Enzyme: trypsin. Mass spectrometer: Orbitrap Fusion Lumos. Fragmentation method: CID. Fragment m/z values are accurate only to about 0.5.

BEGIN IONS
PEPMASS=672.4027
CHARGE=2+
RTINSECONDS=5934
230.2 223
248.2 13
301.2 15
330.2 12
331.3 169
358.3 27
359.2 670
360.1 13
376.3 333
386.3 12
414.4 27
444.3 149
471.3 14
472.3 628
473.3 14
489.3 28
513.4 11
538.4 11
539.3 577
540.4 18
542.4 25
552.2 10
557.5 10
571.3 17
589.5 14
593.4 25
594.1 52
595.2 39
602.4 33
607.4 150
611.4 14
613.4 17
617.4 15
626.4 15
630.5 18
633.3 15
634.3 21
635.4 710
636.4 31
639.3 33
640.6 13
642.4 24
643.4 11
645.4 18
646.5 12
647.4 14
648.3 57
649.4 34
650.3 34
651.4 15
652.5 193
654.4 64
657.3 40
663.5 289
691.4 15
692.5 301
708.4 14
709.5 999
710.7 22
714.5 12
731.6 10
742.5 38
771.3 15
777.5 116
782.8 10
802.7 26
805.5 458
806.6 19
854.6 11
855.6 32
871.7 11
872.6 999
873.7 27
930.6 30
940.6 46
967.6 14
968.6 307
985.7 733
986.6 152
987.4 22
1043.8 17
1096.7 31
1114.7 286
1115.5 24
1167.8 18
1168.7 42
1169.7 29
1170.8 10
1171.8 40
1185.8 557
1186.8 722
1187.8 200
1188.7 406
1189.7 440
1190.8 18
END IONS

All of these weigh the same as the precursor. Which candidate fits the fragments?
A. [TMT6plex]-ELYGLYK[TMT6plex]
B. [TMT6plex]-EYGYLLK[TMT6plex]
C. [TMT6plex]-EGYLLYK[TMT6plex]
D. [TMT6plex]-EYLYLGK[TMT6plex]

Choose A, [TMT6plex]-ELYGLYK[TMT6plex].

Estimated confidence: 99%
Ion assignments:
  331.3 a1
  358.3 y1-H2O
  359.2 b1
  360.1 b1 isotope
  376.3 y1
  444.3 a2
  472.3 b2
  473.3 b2 isotope
  539.3 y2
  540.4 y2 isotope
  607.4 a3
  635.4 b3
  636.4 b3 isotope
  652.5 y3
  663.5 prec-H2O++
  692.5 b4
  709.5 y4
  710.7 y4 isotope
  777.5 a5
  805.5 b5
  806.6 b5 isotope
  855.6 y5-NH3
  872.6 y5
  873.7 y5 isotope
  940.6 a6
  968.6 b6
  985.7 y6
  986.6 y6 isotope